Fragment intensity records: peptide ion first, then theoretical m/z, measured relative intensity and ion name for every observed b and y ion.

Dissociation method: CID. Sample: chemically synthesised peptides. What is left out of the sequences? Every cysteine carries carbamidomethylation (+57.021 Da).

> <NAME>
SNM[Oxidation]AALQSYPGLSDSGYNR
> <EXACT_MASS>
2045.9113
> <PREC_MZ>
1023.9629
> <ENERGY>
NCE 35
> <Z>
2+
#Mass|RA|Ion
289.162|1|y2
349.118|6|b3
420.155|10|b4
452.225|7|y3
491.192|25|b5
509.247|17|y4
533.252|5|y10^2
596.279|65|y5
604.276|44|b6
614.783|1|y11^2
711.306|46|y6
722.329|5|y13^2
732.334|47|b7
798.338|159|y7
819.367|81|b8
849.908|6|y16^2
911.422|23|y8
923.425|35|y17^2
968.443|52|y9
980.447|19|y18^2
982.430|237|b9
1065.496|1000|y10
1079.483|7|b10
1136.504|5|b11
1228.559|201|y11
1249.588|65|b12
1315.591|280|y12
1336.620|22|b13
1443.650|154|y13
1451.647|29|b14
1538.679|16|b15
1556.734|97|y14
1595.701|3|b16
1627.771|33|y15
1698.808|23|y16
1758.764|10|b17
1872.807|10|b18

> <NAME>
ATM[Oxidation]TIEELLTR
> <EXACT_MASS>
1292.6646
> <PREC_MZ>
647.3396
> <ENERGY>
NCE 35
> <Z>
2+
#Mass|RA|Ion
276.167|222|y2
316.192|6|y5^2
320.127|26|b3
389.251|246|y3
421.175|85|b4
437.256|10|y7^2
502.335|140|y4
534.259|225|b5
561.297|312|y9^2
611.821|77|y10^2
631.377|218|y5
663.302|31|b6
760.420|1000|y6
792.344|57|b7
873.504|141|y7
905.428|139|b8
974.552|235|y8
1018.513|136|b9
1119.560|44|b10
1121.587|48|y9

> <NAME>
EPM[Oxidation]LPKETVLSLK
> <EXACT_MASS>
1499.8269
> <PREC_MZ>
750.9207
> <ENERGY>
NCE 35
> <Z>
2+
#Mass|RA|Ion
227.103|3|b2
260.197|25|y2
347.229|55|y3
374.138|18|b3
395.239|14|y7^2
421.210|5|b7^2
459.287|13|y8^2
460.313|43|y4
487.222|47|b4
507.813|40|y9^2
521.268|4|b9^2
559.381|22|y5
584.275|9|b5
621.326|34|b11^2
637.873|312|y11^2
660.429|59|y6
677.868|56|b12^2
686.399|1000|y12^2
712.370|23|b6
789.472|57|y7
841.412|10|b7
917.567|26|y8
942.460|9|b8
1014.619|525|y9
1041.529|14|b9
1127.703|99|y10
1154.613|34|b10
1241.645|18|b11
1274.739|13|y11
1354.729|38|b12
1371.792|10|y12